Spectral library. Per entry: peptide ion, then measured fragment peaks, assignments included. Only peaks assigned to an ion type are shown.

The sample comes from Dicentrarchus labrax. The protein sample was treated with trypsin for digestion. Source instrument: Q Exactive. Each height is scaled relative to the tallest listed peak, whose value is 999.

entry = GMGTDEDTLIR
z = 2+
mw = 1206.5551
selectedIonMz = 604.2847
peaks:
84.045, 91 (imm(E-H2O))
86.097, 999 (imm(L/I))
102.055, 101 (imm(E))
104.053, 95 (imm(M))
112.087, 73 (imm(R-NH3))
161.074, 438 (a2)
175.119, 276 (y1)
189.069, 289 (b2)
502.334, 237 (y4)
617.360, 326 (y5)
746.401, 236 (y6)
861.429, 358 (y7)
1019.494, 246 (y9)
Confidence: 0.99

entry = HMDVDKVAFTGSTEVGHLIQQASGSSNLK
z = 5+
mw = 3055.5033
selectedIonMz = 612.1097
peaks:
257.124, 47 (QQ internal)
260.197, 61 (y2)
269.107, 155 (b2)
294.156, 41 (VGH internal)
308.172, 67 (GHL internal)
374.240, 49 (y3)
384.133, 62 (b3)
419.231, 49 (VAFT internal)
461.273, 137 (y4)
483.201, 71 (b4)
548.303, 130 (y5)
564.268, 46 (b10-NH3^2)
587.313, 55 (y6-H2O)
598.229, 197 (b5)
604.618, 101 (b17^3)
605.325, 502 (y6)
642.312, 84 (b18^3)
642.646, 124 (b18^3 M+1)
674.343, 56 (y7-H2O)
680.013, 42 (b19^3)
692.358, 999 (y7)
726.322, 46 (b6)
745.386, 52 (y8-H2O)
759.845, 60 (b14^2)
763.394, 248 (y8)
Confidence: 0.99

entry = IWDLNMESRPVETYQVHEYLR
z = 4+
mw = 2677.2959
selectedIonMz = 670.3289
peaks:
272.175, 935 (a2)
300.171, 432 (b2)
343.162, 284 (DLN internal)
359.187, 403 (y5^2)
415.198, 526 (b3)
451.266, 533 (y3)
580.310, 731 (y4)
717.365, 999 (y5)
793.718, 302 (y19^3)
816.436, 759 (y6)
944.492, 451 (y7)
953.474, 416 (y15^2)
1018.999, 325 (y16^2)
1019.499, 688 (y16^2 M+1)
1076.015, 366 (y17^2)
1076.517, 795 (y17^2 M+1)
1208.606, 192 (y9)
1209.610, 238 (y9 M+1)
Confidence: 0.99